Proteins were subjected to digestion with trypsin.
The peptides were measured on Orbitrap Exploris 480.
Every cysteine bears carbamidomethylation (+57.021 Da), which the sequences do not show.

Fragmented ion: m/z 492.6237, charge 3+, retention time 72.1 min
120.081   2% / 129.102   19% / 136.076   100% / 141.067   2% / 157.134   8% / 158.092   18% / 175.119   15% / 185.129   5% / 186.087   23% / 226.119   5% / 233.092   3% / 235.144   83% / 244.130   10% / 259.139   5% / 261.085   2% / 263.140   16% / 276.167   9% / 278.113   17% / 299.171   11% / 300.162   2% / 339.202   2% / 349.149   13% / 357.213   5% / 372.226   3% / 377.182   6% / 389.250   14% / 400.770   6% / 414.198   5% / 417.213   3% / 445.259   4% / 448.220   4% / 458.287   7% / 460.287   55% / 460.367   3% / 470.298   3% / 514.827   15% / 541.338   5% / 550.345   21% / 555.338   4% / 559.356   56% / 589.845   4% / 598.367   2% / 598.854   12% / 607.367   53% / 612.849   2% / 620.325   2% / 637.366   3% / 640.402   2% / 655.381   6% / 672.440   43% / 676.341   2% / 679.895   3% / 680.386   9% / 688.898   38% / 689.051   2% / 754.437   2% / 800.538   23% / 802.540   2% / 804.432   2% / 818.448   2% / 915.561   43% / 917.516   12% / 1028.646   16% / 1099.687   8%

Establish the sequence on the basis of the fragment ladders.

Precursor (3+) at m/z 492.6237: neutral mass 1474.849 Da.

y ladder, read from the C-terminal end, beginning with water plus a proton (19.018):
y1 175.119: +156.101 = R
y2 276.167: +101.048 = T
y3 389.250: +113.083 = L/I
y4 460.287: +71.037 = A
y5 559.356: +99.069 = V
y6 672.440: +113.084 = L/I
y7 800.538: +128.098 = K
y8 915.561: +115.023 = D
y9 1028.646: +113.085 = L/I
y10 1099.687: +71.041 = A
Last y ion to whole peptide (MH+): 376.17 = an open gap

b series (read from the N-terminus; start 1.007, a proton):
b2 263.140: +262.133 = maybe V + Y; order not shown
b3 377.182: +114.042 = N
b4 448.220: +71.038 = A
b? 804.432: +356.212 = an open gap
b? 917.516: +113.084 = L/I

These steps get as far as {262.133}NALDKLVALTR, leaving the gaps open. Each L may be isoleucine.

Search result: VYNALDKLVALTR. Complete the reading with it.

262.133: VY, 262.132 by calculation
Calculated mass 1474.851 Da; observed 1474.849 Da.

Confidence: secure, 99%
Peak labels: imm. Y 136.076, int(AL-CO) 157.134, y1-NH3 158.092, y1 175.119, int(AL) 185.129, int(NA) 186.087, a2 235.144, int(DK) 244.130, y2-NH3 259.139, b2 263.140, y2 276.167, int(YN) 278.113, int(NAL) 299.171, int(YNA) 349.149, int(LDK) 357.213, y3-NH3 372.226, b3 377.182, y3 389.250, y7++ 400.770, int(NALD) 414.198, b4 448.220, y8++ 458.287, y4 460.287, int(LDKL) 470.298, y9++ 514.827, y10++ 550.345, y5 559.356, y11-H2O++ 598.367, y11-NH3++ 598.854, y11++ 607.367, y6 672.440, y12-H2O++ 679.895, y12-NH3++ 680.386, y12++ 688.898, y7 800.538, b7 804.432, y8 915.561, b8 917.516, y9 1028.646, y10 1099.687